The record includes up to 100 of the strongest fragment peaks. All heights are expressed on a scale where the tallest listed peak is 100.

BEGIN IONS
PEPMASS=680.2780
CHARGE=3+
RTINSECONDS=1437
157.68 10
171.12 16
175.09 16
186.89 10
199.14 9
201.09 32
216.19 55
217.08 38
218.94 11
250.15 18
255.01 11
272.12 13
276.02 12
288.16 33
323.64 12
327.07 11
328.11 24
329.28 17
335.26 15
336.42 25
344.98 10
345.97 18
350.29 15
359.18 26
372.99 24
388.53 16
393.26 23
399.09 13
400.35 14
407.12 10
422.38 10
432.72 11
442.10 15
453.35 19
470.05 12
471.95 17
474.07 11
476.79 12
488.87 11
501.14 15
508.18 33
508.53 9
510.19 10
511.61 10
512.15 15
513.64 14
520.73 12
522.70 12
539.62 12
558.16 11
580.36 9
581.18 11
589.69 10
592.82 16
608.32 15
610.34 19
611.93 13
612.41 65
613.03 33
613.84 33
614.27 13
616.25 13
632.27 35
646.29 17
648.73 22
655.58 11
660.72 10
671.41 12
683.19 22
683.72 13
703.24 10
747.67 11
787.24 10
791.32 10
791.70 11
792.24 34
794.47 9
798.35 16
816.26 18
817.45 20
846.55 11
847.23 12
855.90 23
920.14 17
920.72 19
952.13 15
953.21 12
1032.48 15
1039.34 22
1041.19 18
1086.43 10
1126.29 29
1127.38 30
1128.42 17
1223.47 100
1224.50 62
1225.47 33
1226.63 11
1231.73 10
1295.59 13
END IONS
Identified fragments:
y1 +R	175.09
y2 +C[Carbamidomethyl]	335.26
y4 +C[Carbamidomethyl]H	632.27
y5 +C[Carbamidomethyl]	792.24
y6²⁺ +C[Carbamidomethyl]	476.79
y7 +S	1039.34
y8 +S	1126.29
y9 +P	1223.47
y9²⁺	612.41
y11²⁺ +AA	683.19
y12²⁺ +E	747.67
y13²⁺ +S	791.32
y14²⁺ +E	855.90
y15²⁺ +K	920.14
y15³⁺	613.84
b2 +LS	201.09
b8-H2O	798.35
a6	646.29
y9 13C	1224.50
Interpretation: LSKESEAAPSSC[Carbamidomethyl]C[Carbamidomethyl]C[Carbamidomethyl]HC[Carbamidomethyl]R
Estimated confidence: 0.99
Other possibilities: none
Modified residues: carbamidomethylation on C12, carbamidomethylation on C13, carbamidomethylation on C14 and carbamidomethylation on C16
Elemental formula: C77H127N27O30S4
Calculated monoisotopic mass: 2037.8125 Da
Error: -0.2 ppm
Backbone bonds with an ion: 13 of 16
From protein: Selenoprotein P (Selenop, P70274)
Protein positions: 289-305
Taxon: Mus musculus
Neutral mass: 2037.812 Da

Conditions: The biological source of the sample is Mus musculus. Enzyme: trypsin. Fragment tolerance: 0.5 m/z.